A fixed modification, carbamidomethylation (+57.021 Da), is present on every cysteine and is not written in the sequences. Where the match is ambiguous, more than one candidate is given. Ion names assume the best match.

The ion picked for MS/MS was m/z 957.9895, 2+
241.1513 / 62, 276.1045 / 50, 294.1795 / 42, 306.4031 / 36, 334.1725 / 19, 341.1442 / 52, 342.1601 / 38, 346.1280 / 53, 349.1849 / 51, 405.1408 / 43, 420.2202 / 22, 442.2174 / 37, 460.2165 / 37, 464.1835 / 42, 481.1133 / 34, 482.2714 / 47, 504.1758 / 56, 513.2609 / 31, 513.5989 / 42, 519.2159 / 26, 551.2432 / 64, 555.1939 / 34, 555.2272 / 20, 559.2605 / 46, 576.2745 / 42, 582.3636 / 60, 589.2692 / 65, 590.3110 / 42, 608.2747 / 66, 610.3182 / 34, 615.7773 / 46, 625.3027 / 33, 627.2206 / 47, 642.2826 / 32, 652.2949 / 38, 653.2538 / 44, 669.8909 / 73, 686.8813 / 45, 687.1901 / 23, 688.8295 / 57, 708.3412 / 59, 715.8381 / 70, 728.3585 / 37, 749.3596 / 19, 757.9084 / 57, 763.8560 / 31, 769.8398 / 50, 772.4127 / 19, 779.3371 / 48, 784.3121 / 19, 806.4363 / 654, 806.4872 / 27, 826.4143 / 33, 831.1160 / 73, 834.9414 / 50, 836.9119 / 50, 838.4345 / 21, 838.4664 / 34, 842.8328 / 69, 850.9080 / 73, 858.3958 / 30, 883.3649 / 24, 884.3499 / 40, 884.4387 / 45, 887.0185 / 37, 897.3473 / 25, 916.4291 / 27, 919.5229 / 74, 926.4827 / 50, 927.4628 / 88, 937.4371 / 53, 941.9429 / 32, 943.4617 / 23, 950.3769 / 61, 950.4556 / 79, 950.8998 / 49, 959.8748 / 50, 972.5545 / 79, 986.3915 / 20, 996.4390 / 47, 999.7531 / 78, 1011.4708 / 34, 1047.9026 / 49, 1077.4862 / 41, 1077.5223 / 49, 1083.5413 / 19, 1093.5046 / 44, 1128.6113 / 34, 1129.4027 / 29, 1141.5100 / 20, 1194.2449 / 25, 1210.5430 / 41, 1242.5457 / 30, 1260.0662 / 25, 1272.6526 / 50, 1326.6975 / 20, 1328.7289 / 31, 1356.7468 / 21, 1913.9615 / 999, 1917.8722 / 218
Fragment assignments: 294.1795 (y2), 442.2174 (b4-H2O), 460.2165 (b4), 589.2692 (b5), 590.3110 (y11 2+), 610.3182 (y6), 806.4363 (y8), 883.3649 (b7), 919.5229 (y9), 996.4390 (b8), 1326.6975 (y12)
Putative peptide: LAM[+15.9949]QEFM[+15.9949]ILPVGASTFK 0.90
Calculated monoisotopic mass: 1913.9631 Da
Error: +0.7 ppm
Matched intensity: 18%
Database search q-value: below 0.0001
Neutral mass: 1913.964 Da
Residues the ladder does not order: L1-Q4, P10-V11, G12-T15, F16-K17

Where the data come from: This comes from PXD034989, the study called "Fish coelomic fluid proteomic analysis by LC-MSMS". The peptides come from proteins digested with trypsin. Measurements were performed with timsTOF Pro as the instrument.